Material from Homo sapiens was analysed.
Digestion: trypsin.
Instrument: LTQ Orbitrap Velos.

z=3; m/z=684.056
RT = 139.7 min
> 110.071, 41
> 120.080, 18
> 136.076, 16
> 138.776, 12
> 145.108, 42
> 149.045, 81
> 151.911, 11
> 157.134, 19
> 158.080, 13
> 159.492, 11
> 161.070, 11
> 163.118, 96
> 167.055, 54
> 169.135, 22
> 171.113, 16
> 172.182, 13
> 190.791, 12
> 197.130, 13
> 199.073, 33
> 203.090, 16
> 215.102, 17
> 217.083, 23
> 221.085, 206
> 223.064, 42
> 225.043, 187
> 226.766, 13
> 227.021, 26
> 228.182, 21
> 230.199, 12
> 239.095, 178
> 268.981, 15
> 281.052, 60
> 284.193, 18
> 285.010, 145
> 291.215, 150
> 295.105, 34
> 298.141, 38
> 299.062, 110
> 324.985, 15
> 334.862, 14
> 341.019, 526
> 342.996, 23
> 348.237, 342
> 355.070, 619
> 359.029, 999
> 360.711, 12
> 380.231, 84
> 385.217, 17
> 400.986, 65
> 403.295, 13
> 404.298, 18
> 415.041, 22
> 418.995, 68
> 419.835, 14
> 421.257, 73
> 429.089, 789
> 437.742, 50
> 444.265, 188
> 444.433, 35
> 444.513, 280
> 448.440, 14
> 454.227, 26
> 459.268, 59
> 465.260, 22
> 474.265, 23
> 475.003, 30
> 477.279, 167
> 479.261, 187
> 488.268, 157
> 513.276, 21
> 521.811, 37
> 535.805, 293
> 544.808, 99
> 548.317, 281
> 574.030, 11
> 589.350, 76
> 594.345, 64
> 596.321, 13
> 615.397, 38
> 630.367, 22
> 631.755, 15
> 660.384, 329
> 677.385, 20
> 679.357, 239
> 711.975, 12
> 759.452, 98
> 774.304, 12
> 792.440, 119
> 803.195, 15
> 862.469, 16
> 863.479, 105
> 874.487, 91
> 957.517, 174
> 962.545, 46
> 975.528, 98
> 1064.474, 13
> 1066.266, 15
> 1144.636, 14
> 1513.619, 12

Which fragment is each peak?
[(348.237, "y2"), (660.384, "b5"), (548.317, "y4"), (679.357, "y5"), (957.517, "b8-H2O"), (477.279, "y3"), (291.215, "y1"), (792.440, "y6"), (863.479, "y7"), (975.528, "b8"), (759.452, "b6"), (874.487, "b7"), (589.350, "b4"), (421.257, "b2"), (459.268, "y3-H2O"), (962.545, "y8"), (145.108, "whole tag"), (454.227, "int PAAVD"), (136.076, "immonium Y"), (230.199, "a1")]

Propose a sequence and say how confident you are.
(+144.10)-LYPAAVDTIVAIMAEGK(+144.10)
Confidence: near certain, 99%
Other contenders: none found

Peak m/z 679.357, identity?
m/z: 679.357 | Ion: y5 | Description: the last 5 residues (MAEGK), charge 1+

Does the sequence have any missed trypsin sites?
No, none.